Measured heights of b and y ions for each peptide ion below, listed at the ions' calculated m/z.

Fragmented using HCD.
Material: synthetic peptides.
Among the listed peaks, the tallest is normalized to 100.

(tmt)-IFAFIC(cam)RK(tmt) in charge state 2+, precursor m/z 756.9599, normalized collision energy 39
343.254 [100] b1 | 376.276 [70] y1 | 490.323 [40] b2 | 532.377 [7] y2 | 561.360 [30] b3 | 585.836 [9] y7++ | 692.407 [13] y3 | 708.428 [32] b4 | 805.492 [12] y4 | 821.512 [18] b5 |
952.560 [10] y5 | 981.543 [5] b6 | 1023.597 [17] y6 | 1170.666 [40] y7

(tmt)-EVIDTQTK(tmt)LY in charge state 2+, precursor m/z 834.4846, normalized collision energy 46
359.213 [100] b1 | 458.281 [46] b2 | 571.365 [19] b3 | 652.423 [6] y3 | 686.392 [51] b4 | 687.406 [8] b8++ | 753.471 [4] y4 | 787.440 [9] b5 | 915.498 [7] b6 | 982.577 [2] y6 |
1016.546 [2] b7

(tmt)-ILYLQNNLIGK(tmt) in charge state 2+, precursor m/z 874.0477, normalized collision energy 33
343.254 [88] b1 | 376.276 [52] y1 | 433.297 [100] y2 | 456.338 [91] b2 | 546.381 [39] y3 | 619.402 [73] b3 | 659.465 [21] y4 | 732.486 [42] b4 | 773.508 [18] y5 | 860.544 [33] b5 |
887.551 [45] y6 | 974.587 [15] b6 | 1015.610 [30] y7 | 1088.630 [18] b7 | 1128.694 [24] y8 | 1201.714 [21] b8 | 1291.757 [27] y9 | 1314.798 [15] b9 | 1404.841 [27] y10

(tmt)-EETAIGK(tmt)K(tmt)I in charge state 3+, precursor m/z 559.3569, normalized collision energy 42
359.213 [89] b1 | 423.812 [10] y3++ | 452.323 [43] y4++ | 488.255 [77] b2 | 489.360 [47] y2 | 508.865 [35] y5++ | 544.384 [31] y6++ | 589.303 [58] b3 | 594.355 [29] b7++ | 594.908 [44] y7++ |
659.429 [54] y8++ | 660.340 [100] b4 | 773.424 [55] b5 | 830.446 [15] b6 | 903.639 [45] y4 | 1016.723 [14] y5 | 1087.760 [8] y6

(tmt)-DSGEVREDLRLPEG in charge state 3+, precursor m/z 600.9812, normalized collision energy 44
205.082 [10] y2 | 302.135 [86] y3 | 345.197 [48] b1 | 415.219 [10] y4 | 432.229 [19] b2 | 437.235 [15] b6++ | 489.251 [55] b3 | 501.756 [5] b7++ | 542.791 [3] y9++ | 559.270 [97] b8++ |
571.320 [8] y5 | 592.325 [28] y10++ | 615.812 [23] b9++ | 618.293 [100] b4 | 684.404 [71] y6 | 685.357 [40] y12++ | 717.362 [12] b5 | 728.873 [13] y13++ | 799.431 [9] y7 | 928.473 [11] y8 |
1230.616 [2] b9

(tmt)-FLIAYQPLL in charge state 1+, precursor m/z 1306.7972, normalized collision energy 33
245.186 [7] y2 | 342.239 [7] y3 | 377.239 [52] b1 | 490.323 [100] b2 | 603.407 [75] b3 | 674.444 [88] b4 | 837.507 [59] b5 | 965.566 [52] b6 | 1062.619 [10] b7 | 1175.703 [20] b8